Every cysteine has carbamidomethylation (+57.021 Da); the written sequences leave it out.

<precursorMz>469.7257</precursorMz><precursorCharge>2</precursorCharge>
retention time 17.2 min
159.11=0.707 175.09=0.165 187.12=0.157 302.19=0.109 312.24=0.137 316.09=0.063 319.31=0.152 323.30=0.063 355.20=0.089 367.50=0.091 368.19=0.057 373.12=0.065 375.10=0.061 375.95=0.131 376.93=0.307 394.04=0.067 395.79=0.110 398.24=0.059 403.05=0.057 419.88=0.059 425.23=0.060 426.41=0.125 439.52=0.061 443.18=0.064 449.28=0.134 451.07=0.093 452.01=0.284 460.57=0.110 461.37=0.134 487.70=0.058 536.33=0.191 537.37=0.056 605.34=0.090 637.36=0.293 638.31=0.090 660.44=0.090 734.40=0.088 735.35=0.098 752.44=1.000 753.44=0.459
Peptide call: SVDTSHHR - 0.99
Elemental formula: C37H59N15O14; Error: +0.3 ppm; Matched intensity: 70%; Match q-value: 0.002; Neutral mass: 937.437 Da; Peptide ends: one end was not made by the enzyme; Order not shown by the fragments: none
Marked peaks: [(752.44, "y6"), (159.11, "a2"), (753.44, "y6 M+1"), (376.93, "y6²⁺"), (637.36, "y5"), (536.33, "y4"), (175.09, "y1"), (187.12, "b2"), (319.31, "y5²⁺"), (312.24, "y2"), (449.28, "y3"), (426.41, "y7²⁺"), (460.57, "precursor-H2O²⁺"), (302.19, "b3"), (735.35, "y6-NH3"), (638.31, "y5 M+1"), (734.40, "y6-H2O"), (537.37, "y4 M+1")]

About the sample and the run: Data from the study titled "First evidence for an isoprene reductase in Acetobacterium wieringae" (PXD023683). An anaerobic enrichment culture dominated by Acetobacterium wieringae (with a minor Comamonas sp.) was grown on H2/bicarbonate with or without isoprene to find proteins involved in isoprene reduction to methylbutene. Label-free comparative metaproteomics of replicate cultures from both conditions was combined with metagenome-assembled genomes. Conditions of this sample: organism: enrichment culture (Acetobacterium wieringae and Comamonas sp.); material: cells; medium: H2/bicarbonate minimal medium; treatment: isoprene; time: 10 days. The peptides come from proteins digested with trypsin. Acquisition: HCD on Orbitrap Fusion Lumos. Fragment tolerance: 0.5 m/z.